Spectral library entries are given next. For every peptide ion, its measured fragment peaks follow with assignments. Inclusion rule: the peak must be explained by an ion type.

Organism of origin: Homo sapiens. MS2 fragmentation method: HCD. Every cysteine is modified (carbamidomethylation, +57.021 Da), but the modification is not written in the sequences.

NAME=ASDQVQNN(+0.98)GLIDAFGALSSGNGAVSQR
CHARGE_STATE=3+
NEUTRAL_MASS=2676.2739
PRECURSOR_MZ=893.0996
 Product m/z          int   assignment
--------------------------------------
     120.081           74        Imm-F
     175.119           31          y1+
     201.123           11  LS internal
     228.135           14  QV internal
     229.118           10  ID internal
     244.092           14  DQ internal
     274.103           13          b3+
     276.134           18 AFG internal
     300.130           17 GNGA internal
     303.177           14          y2+
     331.125           11 SDQ internal
     390.210          100          y3+
     391.161           11 DAFG internal
     402.162           29          b4+
     473.238           14          a5+
     484.203           10      b5-NH3+
     489.279           35          y4+
     501.232           51          b5+
     560.316           14          y5+
     611.277            9      b6-H2O+
     617.338           54          y6+
     629.291           36          b6+
     731.382           18          y7+
     743.334           10          b7+
     788.404           60          y8+
     858.402           10      y9-NH3+
     875.434           60          y9+
     945.444           21     y10-NH3+
     962.467          100         y10+
    1011.436           10     b10-NH3+
    1028.475           17         b10+
    1075.547           25         y11+
    1128.582           11     y12-H2O+
    1141.544           11         b11+
    1203.610           18         y13+
    1204.603           24     y13+ 13C
    1327.605           10         b13+
Conf.: 98%

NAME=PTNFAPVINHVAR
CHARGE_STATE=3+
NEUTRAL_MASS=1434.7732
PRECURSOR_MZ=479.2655
 Product m/z          int   assignment
--------------------------------------
     110.072            8        Imm-H
     120.081           21        Imm-F
     169.134           25 PV-CO internal
     171.113           46          a2+
     175.120           10          y1+
     181.097            4      b2-H2O+
     197.129           23  PV internal
     199.107           20          b2+
     216.098           37  TN internal
     228.133            4  IN internal
     234.124           11 NF-CO internal
     237.135            5  HV internal
     241.646            5         y4++
     246.157            9          y2+
     262.117           33  NF internal
     295.139            6      b3-H2O+
     333.157            7 NFA internal
     345.225           22          y3+
     363.168            9 TNF internal
     453.269           39         y8++
     482.284           30          y4+
     488.786            5         y9++
     514.229            7      b5-NH3+
     531.257           10          b5+
     579.301            6      y5-NH3+
     596.326           47          y5+
     709.413           50          y6+
     888.518           10      y8-NH3+
     905.534          100          y8+
     976.560            9          y9+
Conf.: 99%